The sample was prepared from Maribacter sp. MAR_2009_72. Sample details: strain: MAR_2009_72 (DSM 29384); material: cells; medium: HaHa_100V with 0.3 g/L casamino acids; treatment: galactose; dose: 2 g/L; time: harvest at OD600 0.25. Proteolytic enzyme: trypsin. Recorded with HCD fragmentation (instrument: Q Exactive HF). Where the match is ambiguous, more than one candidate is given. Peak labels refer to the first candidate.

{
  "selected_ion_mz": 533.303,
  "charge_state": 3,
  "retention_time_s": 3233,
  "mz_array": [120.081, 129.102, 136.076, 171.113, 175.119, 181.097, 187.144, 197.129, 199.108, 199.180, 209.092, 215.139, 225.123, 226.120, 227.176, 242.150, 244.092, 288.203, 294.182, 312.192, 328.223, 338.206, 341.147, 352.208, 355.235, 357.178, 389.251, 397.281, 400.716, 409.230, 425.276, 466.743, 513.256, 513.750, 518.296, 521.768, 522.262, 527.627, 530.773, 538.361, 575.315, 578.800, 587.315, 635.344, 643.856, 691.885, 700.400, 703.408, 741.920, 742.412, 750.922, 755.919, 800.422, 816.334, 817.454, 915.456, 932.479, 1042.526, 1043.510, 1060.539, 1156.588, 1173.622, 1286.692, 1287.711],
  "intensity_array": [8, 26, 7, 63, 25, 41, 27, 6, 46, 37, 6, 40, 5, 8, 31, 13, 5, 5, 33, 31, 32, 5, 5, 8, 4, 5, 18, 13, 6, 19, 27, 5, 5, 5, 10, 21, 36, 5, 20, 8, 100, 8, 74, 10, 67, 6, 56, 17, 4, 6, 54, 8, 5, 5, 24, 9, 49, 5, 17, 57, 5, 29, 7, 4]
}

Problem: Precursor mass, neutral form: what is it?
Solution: The expression (m/z − 1.00728) × 3 evaluates to 1596.887 Da.

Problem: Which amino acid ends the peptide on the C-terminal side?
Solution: Arginine, written R.

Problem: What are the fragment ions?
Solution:
  171.113 a2
  175.119 y1
  181.097 b2-18
  187.144 int. TL-28
  197.129 int. TL-18
  199.108 b2
  199.180 int. LL-28
  215.139 int. TL
  227.176 int. LL
  242.150 int. IQ
  244.092 int. QD
  288.203 y2
  294.182 b3-18
  312.192 b3
  328.223 int. TLL
  352.208 y6(2+)
  355.235 int. LIQ
  357.178 int. IQD
  389.251 y3
  397.281 a4
  400.716 y7-17(2+)
  409.230 y7(2+)
  425.276 b4
  466.743 y8(2+)
  518.296 y4
  521.768 y9-18(2+)
  522.262 y9-17(2+)
  527.627 precursor-17(3+)
  530.773 y9(2+)
  538.361 b5
  575.315 y5
  578.800 y10-17(2+)
  587.315 y10(2+)
  635.344 y11-17(2+)
  643.856 y11(2+)
  691.885 y12-17(2+)
  700.400 y12(2+)
  703.408 y6
  741.920 y13-18(2+)
  742.412 y13-17(2+)
  750.922 y13(2+)
  800.422 y7-17
  817.454 y7
  915.456 y8-17
  932.479 y8
  1042.526 y9-18
  1043.510 y9-17
  1060.539 y9
  1156.588 y10-17
  1173.622 y10

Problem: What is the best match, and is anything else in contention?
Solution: PTLLIQDNKGETLR (99%)

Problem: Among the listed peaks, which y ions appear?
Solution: y1, y2, y3, y4, y5, y6, y7, y8, y9, y10, y11, y12 and y13.

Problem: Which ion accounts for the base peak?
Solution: For m/z 575.315, the assignment is y5: the last 5 residues (GETLR), charge 1+.